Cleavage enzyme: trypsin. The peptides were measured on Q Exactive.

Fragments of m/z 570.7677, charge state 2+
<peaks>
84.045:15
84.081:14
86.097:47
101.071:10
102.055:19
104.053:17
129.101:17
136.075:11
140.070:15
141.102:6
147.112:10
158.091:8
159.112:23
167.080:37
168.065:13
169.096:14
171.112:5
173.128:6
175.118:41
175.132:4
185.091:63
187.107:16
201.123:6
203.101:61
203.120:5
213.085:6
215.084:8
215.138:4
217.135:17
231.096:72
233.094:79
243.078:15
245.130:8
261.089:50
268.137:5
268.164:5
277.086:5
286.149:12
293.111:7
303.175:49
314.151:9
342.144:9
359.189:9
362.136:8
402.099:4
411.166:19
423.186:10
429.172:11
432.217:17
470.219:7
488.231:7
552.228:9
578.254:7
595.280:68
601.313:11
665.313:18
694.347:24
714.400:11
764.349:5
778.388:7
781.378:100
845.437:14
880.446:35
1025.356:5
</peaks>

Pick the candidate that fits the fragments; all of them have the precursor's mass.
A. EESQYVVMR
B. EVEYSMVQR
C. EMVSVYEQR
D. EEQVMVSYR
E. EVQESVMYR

C

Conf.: 0.99
Fragment assignments: 781.378: y6; 233.094: a2; 595.280: y4; 261.089: b2; 303.175: y2; 175.118: y1; 880.446: y7; 694.347: y5; 159.112: VS-CO internal; 102.055: a1; 432.217: y3; 104.053: imm(M); 187.107: VS internal; 84.045: imm(E-H2O); 243.078: b2-H2O; 169.096: VS-H2O internal; 286.149: y2-NH3; 136.075: imm(Y); 101.071: imm(Q); 342.144: b3-H2O; 158.091: y1-NH3; 578.254: y4-NH3; 293.111: YE internal; 764.349: y6-NH3
Probable second peptide in the scan: TEMILEM[+15.9949]EK, 2+, precursor 570.27. Ions: 147.112: y1; 231.096: b2; 362.136: b3; 423.186: y3; 552.228: y4; 665.313: y5